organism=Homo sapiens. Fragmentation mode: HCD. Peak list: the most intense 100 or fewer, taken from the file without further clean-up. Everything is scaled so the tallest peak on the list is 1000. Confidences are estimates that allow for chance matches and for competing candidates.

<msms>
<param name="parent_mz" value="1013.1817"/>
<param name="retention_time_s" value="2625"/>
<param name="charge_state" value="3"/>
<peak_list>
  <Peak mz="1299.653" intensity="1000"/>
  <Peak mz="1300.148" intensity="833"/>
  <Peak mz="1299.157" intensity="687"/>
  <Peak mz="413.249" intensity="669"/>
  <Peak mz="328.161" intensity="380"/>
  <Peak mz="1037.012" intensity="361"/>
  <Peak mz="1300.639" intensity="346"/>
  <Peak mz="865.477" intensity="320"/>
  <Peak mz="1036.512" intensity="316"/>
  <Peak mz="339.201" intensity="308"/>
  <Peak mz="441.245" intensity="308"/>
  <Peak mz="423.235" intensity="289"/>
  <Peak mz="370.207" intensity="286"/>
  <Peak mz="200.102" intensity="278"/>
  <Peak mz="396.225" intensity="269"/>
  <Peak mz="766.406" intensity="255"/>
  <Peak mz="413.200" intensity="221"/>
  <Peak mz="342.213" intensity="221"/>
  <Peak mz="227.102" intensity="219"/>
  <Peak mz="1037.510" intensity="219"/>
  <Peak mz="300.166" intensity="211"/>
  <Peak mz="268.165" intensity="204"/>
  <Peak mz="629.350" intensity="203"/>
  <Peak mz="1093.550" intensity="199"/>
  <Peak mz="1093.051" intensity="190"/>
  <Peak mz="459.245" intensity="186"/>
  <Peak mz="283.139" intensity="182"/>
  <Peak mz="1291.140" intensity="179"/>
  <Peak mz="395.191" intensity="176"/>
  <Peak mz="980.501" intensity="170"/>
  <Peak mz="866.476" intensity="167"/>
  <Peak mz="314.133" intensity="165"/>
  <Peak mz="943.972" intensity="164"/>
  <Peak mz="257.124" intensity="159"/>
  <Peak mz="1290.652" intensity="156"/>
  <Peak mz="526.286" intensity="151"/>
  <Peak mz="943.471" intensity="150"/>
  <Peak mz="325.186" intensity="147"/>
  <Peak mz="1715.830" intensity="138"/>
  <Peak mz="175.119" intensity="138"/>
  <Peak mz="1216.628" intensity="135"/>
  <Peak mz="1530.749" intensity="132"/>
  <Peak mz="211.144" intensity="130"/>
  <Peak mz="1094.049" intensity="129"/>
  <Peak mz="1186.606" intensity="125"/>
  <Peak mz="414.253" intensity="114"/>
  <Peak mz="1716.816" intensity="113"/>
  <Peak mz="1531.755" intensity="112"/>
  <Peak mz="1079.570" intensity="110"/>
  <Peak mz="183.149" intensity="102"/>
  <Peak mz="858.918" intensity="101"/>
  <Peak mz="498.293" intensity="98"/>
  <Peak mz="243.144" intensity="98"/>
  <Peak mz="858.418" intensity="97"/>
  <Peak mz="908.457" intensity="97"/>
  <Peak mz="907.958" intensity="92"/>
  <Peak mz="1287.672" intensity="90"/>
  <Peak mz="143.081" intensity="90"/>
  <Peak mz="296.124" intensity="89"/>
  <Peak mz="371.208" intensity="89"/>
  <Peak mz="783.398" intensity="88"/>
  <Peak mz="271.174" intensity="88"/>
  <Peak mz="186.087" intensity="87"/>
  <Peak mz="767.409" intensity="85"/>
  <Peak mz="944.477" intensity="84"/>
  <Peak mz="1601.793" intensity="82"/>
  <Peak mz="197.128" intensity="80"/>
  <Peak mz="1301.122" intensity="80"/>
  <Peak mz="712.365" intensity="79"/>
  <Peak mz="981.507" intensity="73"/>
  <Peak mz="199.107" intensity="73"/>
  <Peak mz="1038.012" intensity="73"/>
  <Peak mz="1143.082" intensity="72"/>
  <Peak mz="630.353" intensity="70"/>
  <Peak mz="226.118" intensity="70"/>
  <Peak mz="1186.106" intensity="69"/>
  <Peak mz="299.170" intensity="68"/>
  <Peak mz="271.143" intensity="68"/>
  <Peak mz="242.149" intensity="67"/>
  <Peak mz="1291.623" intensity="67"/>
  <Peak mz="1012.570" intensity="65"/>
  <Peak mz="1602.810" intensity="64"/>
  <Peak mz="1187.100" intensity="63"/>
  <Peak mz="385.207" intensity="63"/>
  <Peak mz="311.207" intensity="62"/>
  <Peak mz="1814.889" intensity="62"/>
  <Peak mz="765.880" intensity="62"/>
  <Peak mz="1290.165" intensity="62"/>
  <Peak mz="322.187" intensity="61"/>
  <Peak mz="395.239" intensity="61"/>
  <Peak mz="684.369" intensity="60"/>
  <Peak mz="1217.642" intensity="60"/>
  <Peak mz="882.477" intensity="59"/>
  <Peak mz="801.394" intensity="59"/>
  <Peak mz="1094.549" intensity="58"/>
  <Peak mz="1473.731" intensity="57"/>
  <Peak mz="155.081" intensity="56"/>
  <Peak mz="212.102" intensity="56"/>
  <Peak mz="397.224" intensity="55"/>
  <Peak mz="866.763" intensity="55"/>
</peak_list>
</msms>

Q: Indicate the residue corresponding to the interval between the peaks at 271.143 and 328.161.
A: The peaks are 57.018 apart, matching glycine (G) with residue mass 57.021.

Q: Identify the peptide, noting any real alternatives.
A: AAGAGLPESVIWAVNAGGEAHVDVHGIHFR
Estimated probability: 99%

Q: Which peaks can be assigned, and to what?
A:
143.081  b2
175.119  y1
183.149  internal-LP-CO
186.087  internal-NA
199.107  internal-PE-CO
200.102  b3
211.144  internal-LP
227.102  internal-PE
242.149  internal-AGL
243.144  a4
257.124  internal-AGAG
268.165  internal-GLP
271.143  b4
296.124  internal-PES-H2O
299.170  internal-GAGL
300.166  a5
314.133  internal-PES
322.187  y2
328.161  b5
339.201  internal-AGLP
371.208  internal-IWA
413.200  internal-PESV
413.249  a6
414.253  a6 iso1
423.235  b6-H2O
441.245  b6
459.245  y3
526.286  internal-PESVI
629.350  y5
630.353  y5 iso1
712.365  internal-PESVIW
765.880  y14^2
766.406  y6
767.409  y6 iso1
801.394  y15^2
858.418  y16^2
858.918  y16^2 iso1
865.477  y7
866.476  y7 iso1
907.958  y17^2
908.457  y17^2 iso1
943.471  y18^2
943.972  y18^2 iso1
944.477  y18^2 iso2
980.501  y8
981.507  y8 iso1
1036.512  y19^2
1037.012  y19^2 iso1
1037.510  y19^2 iso2
1038.012  y19^2 iso3
1079.570  y9
1093.051  y20^2
1093.550  y20^2 iso1
1094.049  y20^2 iso2
1094.549  y20^2 iso3
1186.106  y22^2
1186.606  y22^2 iso1
1187.100  y22^2 iso2
1216.628  y10
1217.642  y10 iso1
1287.672  y11
1299.157  y24^2
1299.653  y24^2 iso1
1300.148  y24^2 iso2
1300.639  y24^2 iso3
1473.731  y13
1530.749  y14
1531.755  y14 iso1
1601.793  y15
1602.810  y15 iso1
1715.830  y16
1814.889  y17